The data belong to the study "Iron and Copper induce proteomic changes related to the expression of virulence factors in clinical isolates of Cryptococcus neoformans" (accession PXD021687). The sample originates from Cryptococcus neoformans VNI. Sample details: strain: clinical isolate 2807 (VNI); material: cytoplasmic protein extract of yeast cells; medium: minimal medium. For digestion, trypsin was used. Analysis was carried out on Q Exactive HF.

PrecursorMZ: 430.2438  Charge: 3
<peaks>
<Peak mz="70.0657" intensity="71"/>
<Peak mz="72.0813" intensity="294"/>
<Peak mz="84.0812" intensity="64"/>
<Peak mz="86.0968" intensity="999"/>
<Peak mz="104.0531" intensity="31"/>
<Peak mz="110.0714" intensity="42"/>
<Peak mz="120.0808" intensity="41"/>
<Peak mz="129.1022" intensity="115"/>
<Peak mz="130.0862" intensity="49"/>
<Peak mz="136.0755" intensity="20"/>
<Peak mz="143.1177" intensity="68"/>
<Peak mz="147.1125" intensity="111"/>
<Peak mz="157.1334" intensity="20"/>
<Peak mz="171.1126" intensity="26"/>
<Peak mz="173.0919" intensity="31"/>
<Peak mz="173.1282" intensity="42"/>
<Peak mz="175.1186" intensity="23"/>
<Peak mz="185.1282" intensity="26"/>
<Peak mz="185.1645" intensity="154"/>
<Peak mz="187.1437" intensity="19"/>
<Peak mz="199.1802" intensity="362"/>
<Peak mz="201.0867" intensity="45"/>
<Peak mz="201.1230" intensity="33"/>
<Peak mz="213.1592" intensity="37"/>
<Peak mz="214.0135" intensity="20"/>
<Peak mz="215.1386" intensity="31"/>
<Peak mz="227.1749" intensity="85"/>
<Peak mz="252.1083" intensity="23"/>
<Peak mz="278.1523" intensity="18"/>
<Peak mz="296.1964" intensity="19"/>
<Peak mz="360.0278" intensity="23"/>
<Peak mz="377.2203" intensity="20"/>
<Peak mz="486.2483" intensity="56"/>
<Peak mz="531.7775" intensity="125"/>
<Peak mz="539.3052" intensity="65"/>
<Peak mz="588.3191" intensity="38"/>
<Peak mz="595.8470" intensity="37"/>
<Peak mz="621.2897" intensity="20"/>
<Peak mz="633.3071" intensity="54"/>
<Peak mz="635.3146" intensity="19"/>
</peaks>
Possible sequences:
- LIAELKEDVMK | 99%
Modifications: none
Molecular formula: C57H101N13O18S
Calculated mass: 1287.7108 Da
Intensity explained: 73%
Backbone bonds with an ion: 6 of 10
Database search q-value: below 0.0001
Protein: Serine hydroxymethyltransferase (CNAG_04601, J9VY95)
Residues: 465-475
Species: Cryptococcus neoformans
Neutral mass: 1287.710 Da
Fragment annotation: 72.0813 = imm(V); 84.0812 = imm(K-NH3); 86.0968 = imm(L/I); 104.0531 = imm(M); 129.1022 = y1-H2O; 130.0862 = y1-NH3; 147.1125 = y1; 157.1334 = int. IA-CO; 173.0919 = int. AE-CO; 185.1282 = int. IA; 199.1802 = a2; 201.0867 = int. AE; 227.1749 = b2; 278.1523 = y2; 377.2203 = y3; 531.7775 = y9++; 588.3191 = y10++; 621.2897 = y5